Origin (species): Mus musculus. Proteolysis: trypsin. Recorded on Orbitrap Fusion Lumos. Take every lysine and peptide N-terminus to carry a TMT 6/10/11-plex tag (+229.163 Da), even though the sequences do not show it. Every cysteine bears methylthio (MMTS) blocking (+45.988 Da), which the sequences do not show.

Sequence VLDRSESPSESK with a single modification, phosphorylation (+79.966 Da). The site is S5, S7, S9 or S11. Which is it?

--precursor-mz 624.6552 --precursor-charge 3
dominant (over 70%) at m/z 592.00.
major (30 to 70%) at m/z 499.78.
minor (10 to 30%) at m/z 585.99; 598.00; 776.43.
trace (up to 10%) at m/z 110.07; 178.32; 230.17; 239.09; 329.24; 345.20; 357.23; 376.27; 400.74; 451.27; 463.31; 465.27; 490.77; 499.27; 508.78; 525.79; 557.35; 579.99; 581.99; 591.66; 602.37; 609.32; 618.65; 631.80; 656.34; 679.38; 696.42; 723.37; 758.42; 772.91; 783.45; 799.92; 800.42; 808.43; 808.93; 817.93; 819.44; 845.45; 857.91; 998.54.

Agreement with b(5)++ at 400.74 and b(6)++ at 465.27 is found for S7 but not for S5. S7, not S9, is consistent with y(4) at 679.38 and y(5) at 776.43. It is S7, and not S11, that fits y(2) at 463.31, y(4) at 679.38 and y(5) at 776.43. The peptide is VLDRSES[Phospho]PSESK, with the modification on S7.

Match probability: 0.99
Ions assigned:
ion	m/z
tag ion	230.17
b(1)	329.24
b(4)++	357.23
y(1)	376.27
b(5)++	400.74
y(2)	463.31
b(6)++	465.27
b(7)-H3PO4++	499.78
b(3)	557.35
parent-H3PO4+++	592.00
y(9)-H3PO4++	609.32
parent-H2O+++	618.65
b(9)-H2O++	631.80
b(10)-H3PO4++	656.34
y(4)	679.38
b(4)-NH3	696.42
y(11)-H3PO4++	723.37
y(5)-H2O	758.42
y(5)	776.43
b(5)-NH3	783.45
y(6)-H3PO4	845.45
b(7)-H3PO4	998.54